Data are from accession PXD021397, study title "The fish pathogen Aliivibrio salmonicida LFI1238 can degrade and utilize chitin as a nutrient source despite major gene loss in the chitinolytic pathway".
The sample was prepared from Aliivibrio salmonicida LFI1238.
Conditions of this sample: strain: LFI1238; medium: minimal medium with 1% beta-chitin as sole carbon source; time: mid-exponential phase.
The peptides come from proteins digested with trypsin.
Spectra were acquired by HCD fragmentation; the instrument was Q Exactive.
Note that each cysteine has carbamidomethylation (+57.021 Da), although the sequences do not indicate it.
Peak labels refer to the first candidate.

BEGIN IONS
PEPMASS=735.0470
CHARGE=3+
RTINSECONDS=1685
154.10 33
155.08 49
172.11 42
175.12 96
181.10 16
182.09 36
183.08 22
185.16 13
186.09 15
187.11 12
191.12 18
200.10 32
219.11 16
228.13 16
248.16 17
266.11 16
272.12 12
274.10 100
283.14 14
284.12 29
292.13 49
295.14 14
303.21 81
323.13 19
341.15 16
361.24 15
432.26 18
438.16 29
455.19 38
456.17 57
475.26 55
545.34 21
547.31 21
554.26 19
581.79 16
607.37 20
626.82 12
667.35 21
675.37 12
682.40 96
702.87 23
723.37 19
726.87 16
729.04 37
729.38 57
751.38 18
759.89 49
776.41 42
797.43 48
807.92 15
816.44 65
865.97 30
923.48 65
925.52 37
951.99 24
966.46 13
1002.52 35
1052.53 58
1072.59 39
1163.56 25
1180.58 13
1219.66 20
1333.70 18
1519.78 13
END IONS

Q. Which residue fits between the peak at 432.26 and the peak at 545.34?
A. The two peaks differ by 113.08; this matches leucine or isoleucine (L/I), residue mass 113.08.

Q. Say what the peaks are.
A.
y1 +R: 175.12
y2 +K: 303.21
y3 +E: 432.26
y4 +L: 545.34
y5 +H: 682.40
y6 +D: 797.43
y7 +K: 925.52
y8 +F: 1072.59
y9 +F: 1219.66
y10 +N: 1333.70
y10^2: 667.35
y11^2 +A: 702.87
y12^2 +N: 759.89
y13^2 +L: 816.44
y14^2 +V: 865.97
y15^2 +D: 923.48
y16^2 +G: 951.99
y17^2 +T: 1002.52
b2 +QA: 200.10
y12-NH3^2: 751.38
y13-NH3^2: 807.92
b2-H2O: 182.09
b2-NH3: 183.08
b3-H2O: 283.14
b3-NH3: 284.12
b4-NH3: 341.15
b5-H2O: 455.19
b5-NH3: 456.17
b6-H2O: 554.26
b10-H2O: 966.46
a2: 172.11
precursor-H2O^3: 729.04
precursor-NH3^3: 729.38
int. NA: 186.09
int. LN: 228.13
int. GDV: 272.12
int. TGD: 274.10

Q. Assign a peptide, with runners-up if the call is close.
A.
1. QATGDVLNANFFKDHLEKR - 0.99

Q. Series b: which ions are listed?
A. b2.

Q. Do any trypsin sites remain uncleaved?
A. The missed-cleavage count is 2, with no cut after K13 and K18.

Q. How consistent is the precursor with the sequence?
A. With a calculated m/z of 735.0467, the error comes to +0.5 ppm.

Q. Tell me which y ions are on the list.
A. y1, y2, y3, y4, y5, y6, y7, y8, y9, y10, y11, y12, y13, y14, y15, y16 and y17.